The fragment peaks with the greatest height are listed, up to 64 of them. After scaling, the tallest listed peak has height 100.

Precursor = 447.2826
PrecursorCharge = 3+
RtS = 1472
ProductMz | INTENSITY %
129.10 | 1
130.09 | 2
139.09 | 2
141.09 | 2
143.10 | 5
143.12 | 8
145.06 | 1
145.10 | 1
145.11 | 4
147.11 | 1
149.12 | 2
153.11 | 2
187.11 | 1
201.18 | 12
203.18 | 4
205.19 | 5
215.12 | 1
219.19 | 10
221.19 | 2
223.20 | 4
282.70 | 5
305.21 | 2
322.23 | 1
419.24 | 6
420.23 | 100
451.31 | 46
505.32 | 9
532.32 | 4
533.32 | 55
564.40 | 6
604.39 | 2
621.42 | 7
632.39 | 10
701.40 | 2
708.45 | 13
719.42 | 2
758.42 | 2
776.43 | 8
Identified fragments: 451.31 = y1, 564.40 = y2, 282.70 = y2++, 621.42 = y3, 708.45 = y4, 420.23 = b1, 533.32 = b2, 632.39 = b3, 719.42 = b4, 776.43 = b5, 701.40 = b4-H2O, 758.42 = b5-H2O, 505.32 = a2, 604.39 = a3, 145.06 = int. SG, 187.11 = int. VS, 305.21 = tag ion
Likeliest peptide: (itraq8)-DIVSGLK(itraq8)
Estimated probability: 50%
Other possibilities: (itraq8)-DLVSGLK(itraq8) (50%)
The I/L forms fit the peaks equally well.

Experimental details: Protease: trypsin. Spectra from Q Exactive.